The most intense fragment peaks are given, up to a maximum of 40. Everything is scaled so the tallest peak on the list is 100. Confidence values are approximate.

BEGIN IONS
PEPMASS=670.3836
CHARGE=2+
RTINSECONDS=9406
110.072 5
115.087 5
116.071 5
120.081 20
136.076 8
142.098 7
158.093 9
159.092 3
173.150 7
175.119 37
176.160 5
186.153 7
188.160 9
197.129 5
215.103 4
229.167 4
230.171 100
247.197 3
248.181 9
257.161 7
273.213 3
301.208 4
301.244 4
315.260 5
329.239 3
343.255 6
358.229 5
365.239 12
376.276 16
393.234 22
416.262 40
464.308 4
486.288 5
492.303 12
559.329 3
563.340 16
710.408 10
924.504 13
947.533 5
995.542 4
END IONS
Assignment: [TMT6plex]-YVAFVDAAVR 99%
Modifications: a TMT 6/10/11-plex tag on the N-terminus; Precursor mass error: +2.1 ppm; Matched intensity: 71%; Neutral mass: 1338.753 Da; Stretches of unproven order: V5-D6, A8-V9
Peak annotations: {"230.171": "cleaved tag", "416.262": "y4", "175.119": "y1", "393.234": "b1", "120.081": "immonium F", "563.340": "b3", "924.504": "b6", "492.303": "b2", "365.239": "a1", "710.408": "b4", "158.093": "y1-NH3", "136.076": "immonium Y", "257.161": "y2-NH3", "947.533": "y9", "995.542": "b7", "215.103": "int. VD", "464.308": "a2"}

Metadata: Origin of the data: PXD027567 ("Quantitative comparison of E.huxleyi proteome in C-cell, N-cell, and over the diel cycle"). The analysed material came from Emiliania huxleyi. Digestion was done with trypsin. Instrument: Q Exactive HF, HCD.